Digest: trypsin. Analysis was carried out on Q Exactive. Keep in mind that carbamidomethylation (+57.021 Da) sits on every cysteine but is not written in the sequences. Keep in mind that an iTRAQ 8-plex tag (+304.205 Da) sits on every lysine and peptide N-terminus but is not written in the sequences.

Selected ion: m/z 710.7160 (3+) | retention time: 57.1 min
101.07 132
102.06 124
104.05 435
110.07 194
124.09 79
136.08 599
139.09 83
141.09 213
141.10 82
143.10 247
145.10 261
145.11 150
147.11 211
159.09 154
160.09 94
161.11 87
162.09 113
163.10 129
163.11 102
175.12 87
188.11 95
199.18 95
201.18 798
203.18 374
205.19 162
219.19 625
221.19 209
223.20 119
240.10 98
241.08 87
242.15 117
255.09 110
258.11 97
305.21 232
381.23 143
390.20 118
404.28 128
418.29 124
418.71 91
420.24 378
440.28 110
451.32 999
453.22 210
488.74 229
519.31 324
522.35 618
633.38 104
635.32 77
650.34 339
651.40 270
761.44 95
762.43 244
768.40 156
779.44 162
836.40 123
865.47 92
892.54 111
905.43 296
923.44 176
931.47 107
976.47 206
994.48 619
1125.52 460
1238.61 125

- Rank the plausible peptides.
  1. DVMEGSAMLIQEAK [99%]

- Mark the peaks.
  101.07 is Q immonium | 102.06 is E immonium | 104.05 is M immonium | 240.10 is internal-QE-H2O | 242.15 is internal-IQ | 258.11 is internal-QE | 305.21 is tag ion | 381.23 is y4-H2O(2+) | 420.24 is b1 | 451.32 is y1 | 519.31 is b2 | 522.35 is y2 | 633.38 is y3-H2O | 650.34 is b3 | 651.40 is y3 | 761.44 is y4-H2O | 762.43 is y4-NH3 | 836.40 is b5 | 892.54 is y5 | 905.43 is b6-H2O | 923.44 is b6 | 976.47 is b7-H2O | 994.48 is b7 | 1125.52 is b8 | 1238.61 is b9

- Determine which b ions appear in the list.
  b1, b2, b3, b5, b6, b7, b8 and b9.

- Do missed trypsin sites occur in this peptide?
  No missed sites.